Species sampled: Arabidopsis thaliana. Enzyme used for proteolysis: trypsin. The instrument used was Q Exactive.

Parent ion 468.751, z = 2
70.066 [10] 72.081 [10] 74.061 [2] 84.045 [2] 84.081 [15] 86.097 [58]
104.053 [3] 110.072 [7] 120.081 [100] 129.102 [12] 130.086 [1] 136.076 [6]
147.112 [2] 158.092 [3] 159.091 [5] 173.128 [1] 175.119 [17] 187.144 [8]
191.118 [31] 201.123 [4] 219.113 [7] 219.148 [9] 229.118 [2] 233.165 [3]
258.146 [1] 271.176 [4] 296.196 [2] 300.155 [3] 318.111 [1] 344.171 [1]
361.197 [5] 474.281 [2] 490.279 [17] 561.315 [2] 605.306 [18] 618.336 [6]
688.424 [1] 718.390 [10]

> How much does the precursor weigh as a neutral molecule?
935.487 Da, where the mass equals 2 times (m/z − 1.00728).

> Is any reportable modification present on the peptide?
No, nothing to report.

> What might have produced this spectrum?
AFIDAMIR, 0.99

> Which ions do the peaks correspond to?
m/z 86.10: immonium L/I
m/z 104.05: immonium M
m/z 120.08: immonium F
m/z 158.09: y1-NH3
m/z 175.12: y1
m/z 191.12: a2
m/z 201.12: internal-ID-CO
m/z 219.11: b2
m/z 229.12: internal-ID
m/z 271.18: y2-NH3
m/z 300.16: internal-IDA
m/z 318.11: internal-DAM
m/z 490.28: y4
m/z 605.31: y5
m/z 718.39: y6

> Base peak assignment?
You are looking at immonium F at m/z 120.081, which corresponds to the immonium ion of phenylalanine.

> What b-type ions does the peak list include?
b2.

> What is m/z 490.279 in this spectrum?
m/z 490.279: y4, the last 4 residues (AMIR), charge 1+.

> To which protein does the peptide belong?
Peroxidase 22 (PER22, P24102), residues 304 to 311; it is shared, with other genes numbering 1.